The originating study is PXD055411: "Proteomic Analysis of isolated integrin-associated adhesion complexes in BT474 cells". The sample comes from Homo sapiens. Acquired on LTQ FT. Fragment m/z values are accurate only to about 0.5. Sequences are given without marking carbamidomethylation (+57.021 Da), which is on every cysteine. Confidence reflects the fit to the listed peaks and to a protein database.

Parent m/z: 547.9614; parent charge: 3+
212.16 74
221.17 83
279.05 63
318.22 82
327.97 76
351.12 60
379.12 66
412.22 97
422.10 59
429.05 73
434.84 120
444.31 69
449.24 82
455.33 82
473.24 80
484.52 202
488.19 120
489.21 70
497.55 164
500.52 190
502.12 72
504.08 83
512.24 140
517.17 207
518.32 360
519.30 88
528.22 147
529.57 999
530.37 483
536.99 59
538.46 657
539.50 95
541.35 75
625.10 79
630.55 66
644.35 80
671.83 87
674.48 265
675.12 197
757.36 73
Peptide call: unassigned